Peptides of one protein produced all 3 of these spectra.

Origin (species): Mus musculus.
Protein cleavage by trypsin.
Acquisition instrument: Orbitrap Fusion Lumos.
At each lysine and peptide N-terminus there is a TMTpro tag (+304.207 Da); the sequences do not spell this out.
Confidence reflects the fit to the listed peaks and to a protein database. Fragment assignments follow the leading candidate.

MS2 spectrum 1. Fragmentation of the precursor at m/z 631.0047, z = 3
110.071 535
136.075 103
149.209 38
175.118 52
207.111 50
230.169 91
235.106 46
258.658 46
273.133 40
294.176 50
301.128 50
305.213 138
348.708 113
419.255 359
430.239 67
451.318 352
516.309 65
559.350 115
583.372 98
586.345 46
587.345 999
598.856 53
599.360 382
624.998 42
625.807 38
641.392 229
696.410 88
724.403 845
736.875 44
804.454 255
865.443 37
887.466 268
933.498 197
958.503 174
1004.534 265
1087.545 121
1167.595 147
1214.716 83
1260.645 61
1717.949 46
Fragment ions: 451.318 -> y(1), 641.392 -> y(2), 804.454 -> y(3), 933.498 -> y(4), 1004.534 -> y(5), 1167.595 -> y(6), 736.875 -> y(9)^2, 419.255 -> b(1), 516.309 -> b(2), 587.345 -> b(3), 724.403 -> b(4), 887.466 -> b(5), 958.503 -> b(6), 1087.545 -> b(7), 625.807 -> b(8)^2, 559.350 -> a(3), 696.410 -> a(4), 624.998 -> p-H2O^3, 207.111 -> int(YA-CO), 235.106 -> int(YA), 273.133 -> int(HY-CO), 301.128 -> int(HY), 110.071 -> immonium H, 136.075 -> immonium Y, 305.213 -> intact tag
Top candidate: NPAHYAEYW(kyn)K - 90%

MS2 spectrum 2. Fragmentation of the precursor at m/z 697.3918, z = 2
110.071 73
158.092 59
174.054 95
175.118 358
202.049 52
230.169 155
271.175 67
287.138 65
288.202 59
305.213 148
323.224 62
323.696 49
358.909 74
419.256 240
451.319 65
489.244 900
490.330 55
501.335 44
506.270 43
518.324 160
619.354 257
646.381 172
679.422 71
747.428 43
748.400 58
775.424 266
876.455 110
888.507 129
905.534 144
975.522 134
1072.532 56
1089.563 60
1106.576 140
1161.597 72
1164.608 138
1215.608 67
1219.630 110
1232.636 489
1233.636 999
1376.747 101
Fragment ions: 175.118 -> y(1), 288.202 -> y(2), 506.270 -> y(3), 619.354 -> y(4), 748.400 -> y(5), 876.455 -> y(6), 975.522 -> y(7), 419.256 -> b(1), 518.324 -> b(2), 646.381 -> b(3), 775.424 -> b(4), 888.507 -> b(5), 1106.576 -> b(6), 158.092 -> y(1)-NH3, 271.175 -> y(2)-NH3, 489.244 -> y(3)-NH3, 490.330 -> a(2), 747.428 -> a(4), 305.213 -> intact tag
Top candidate: NVQELW(diox)LR - 90%

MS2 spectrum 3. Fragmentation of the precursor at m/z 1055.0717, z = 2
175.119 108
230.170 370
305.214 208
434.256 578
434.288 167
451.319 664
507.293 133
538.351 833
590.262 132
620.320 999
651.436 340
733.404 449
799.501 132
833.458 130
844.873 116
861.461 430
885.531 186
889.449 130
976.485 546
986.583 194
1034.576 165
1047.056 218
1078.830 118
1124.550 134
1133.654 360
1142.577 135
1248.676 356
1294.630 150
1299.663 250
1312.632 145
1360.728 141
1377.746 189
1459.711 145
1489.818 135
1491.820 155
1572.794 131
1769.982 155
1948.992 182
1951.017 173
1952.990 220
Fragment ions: 451.319 -> y(1), 538.351 -> y(2), 651.436 -> y(3), 885.531 -> y(5), 986.583 -> y(6), 1133.654 -> y(7), 1248.676 -> y(8), 1489.818 -> y(10), 434.256 -> b(1), 620.320 -> b(3), 733.404 -> b(4), 861.461 -> b(5), 976.485 -> b(6), 434.288 -> y(1)-NH3, 305.214 -> intact tag
Top candidate: EADIQN(deam)FTSFISK - 99%

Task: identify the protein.
Enoyl-CoA delta isomerase 1, mitochondrial (Eci1, P42125).

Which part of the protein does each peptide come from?
NPAHYAEYWK (104-113), NVQELWLR (114-121), EADIQNFTSFISK (258-270).

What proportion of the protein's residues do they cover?
31 of 289 residues; coverage 11%.